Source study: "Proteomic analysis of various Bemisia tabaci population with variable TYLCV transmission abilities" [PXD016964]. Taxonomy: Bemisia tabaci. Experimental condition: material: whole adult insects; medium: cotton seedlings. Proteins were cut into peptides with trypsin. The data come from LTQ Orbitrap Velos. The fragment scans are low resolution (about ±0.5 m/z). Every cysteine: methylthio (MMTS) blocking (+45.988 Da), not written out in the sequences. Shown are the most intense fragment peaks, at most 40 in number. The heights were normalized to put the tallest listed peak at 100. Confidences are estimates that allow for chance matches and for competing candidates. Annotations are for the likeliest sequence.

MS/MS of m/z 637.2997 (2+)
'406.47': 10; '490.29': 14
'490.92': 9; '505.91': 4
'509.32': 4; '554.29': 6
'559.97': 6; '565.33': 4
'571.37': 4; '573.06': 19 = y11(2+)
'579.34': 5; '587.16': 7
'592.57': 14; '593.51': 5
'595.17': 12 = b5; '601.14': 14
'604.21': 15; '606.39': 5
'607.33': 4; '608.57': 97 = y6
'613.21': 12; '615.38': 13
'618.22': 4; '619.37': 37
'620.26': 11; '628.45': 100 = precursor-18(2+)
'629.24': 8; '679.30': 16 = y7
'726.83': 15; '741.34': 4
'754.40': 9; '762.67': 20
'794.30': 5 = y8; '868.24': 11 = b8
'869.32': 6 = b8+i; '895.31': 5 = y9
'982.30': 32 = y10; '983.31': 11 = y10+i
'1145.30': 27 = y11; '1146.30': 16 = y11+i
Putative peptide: KYSTDASDATSK
Chance of being right: 0.99
PTMs: none; Elemental formula: C52H84N14O23; Calculated monoisotopic mass: 1272.5834 Da; Precursor mass error: +1.2 ppm; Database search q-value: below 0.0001; Neutral mass: 1272.585 Da; Order not shown by the fragments: S7-D8, A9-K12